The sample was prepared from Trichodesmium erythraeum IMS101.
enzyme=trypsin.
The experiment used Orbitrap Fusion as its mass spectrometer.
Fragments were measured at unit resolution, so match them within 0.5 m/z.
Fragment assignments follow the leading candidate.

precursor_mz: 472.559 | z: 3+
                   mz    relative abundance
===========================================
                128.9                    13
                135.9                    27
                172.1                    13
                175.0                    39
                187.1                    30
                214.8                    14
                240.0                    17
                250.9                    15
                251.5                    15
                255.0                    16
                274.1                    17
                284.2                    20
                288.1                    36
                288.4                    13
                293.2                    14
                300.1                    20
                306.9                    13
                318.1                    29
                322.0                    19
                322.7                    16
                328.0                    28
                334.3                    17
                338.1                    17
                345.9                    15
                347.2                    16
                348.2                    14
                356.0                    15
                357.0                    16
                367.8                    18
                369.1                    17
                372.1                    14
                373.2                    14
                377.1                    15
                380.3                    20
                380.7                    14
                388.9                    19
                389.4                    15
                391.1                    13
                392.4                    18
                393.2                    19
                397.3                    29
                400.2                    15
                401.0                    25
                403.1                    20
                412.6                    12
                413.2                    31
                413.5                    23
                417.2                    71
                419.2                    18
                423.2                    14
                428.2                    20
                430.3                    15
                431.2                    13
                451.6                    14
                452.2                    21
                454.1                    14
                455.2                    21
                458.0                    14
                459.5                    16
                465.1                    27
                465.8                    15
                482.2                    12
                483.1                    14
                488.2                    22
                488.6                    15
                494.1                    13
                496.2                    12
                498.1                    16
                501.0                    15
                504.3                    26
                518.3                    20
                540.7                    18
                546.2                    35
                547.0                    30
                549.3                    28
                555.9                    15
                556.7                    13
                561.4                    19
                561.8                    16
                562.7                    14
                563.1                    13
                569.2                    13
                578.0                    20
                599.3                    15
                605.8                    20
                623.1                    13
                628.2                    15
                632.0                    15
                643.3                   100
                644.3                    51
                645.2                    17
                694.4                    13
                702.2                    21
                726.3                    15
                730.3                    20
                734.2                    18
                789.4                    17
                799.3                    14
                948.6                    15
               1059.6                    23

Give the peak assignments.
175.0  y1
288.1  y2
417.2  y3
546.2  y4
643.3  y5
187.1  b2
400.2  y3-NH3
274.1  a3
644.3  y5 isotope

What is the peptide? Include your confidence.
- VSDDVEQPEEIR (prob. 95%)

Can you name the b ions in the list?
b2.

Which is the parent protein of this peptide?
NAD(P)H-quinone oxidoreductase subunit J (ndhJ, Q10YT5), residues 83 to 94.

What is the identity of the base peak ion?
The ion at m/z 643.3 is y5, corresponding to the last 5 residues (PEEIR), charge 1+.